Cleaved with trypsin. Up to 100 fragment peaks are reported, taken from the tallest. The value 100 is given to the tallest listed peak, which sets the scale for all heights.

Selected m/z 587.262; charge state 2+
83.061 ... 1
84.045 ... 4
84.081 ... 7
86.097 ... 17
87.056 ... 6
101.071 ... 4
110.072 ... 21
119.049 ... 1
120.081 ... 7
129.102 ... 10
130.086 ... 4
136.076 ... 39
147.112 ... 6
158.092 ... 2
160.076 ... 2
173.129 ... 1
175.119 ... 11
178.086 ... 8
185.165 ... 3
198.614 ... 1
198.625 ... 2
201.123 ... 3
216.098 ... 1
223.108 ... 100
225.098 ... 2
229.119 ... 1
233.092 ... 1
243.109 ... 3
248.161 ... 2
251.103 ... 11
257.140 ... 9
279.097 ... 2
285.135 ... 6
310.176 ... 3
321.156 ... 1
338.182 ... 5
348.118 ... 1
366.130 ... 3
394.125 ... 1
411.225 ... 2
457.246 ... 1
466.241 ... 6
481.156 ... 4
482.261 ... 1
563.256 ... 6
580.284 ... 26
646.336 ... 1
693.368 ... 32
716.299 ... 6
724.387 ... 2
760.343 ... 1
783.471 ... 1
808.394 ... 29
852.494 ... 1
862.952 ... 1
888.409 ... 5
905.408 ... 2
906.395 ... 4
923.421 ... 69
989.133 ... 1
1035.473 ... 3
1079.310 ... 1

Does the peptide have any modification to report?
No, none.

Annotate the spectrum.
84.05: Imm-Q-NH3; 86.10: Imm-L/I; 87.06: Imm-N; 101.07: Imm-Q; 136.08: Imm-Y; 158.09: y1-NH3; 175.12: y1; 201.12: DI-CO internal; 223.11: a2; 229.12: DI internal; 233.09: b2-H2O; 243.11: NQ internal; 251.10: b2; 279.10: YD internal; 321.16: y2-NH3; 338.18: y2; 348.12: b3-H2O; 366.13: b3; 394.13: YDD internal; 466.24: y3; 481.16: b4; 563.26: y4-NH3; 580.28: y4; 693.37: y5; 808.39: y6; 905.41: y7-H2O; 906.40: y7-NH3; 923.42: y7

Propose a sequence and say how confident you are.
SYDDINQYR
Conf.: almost certain, 99%
Probably mixed in: HFGASTDFYK (2+, m/z 586.77): 147.11: y1; 285.14: b2; 310.18: y2; 457.25: y3; 716.30: b7; 888.41: y8; 1035.47: y9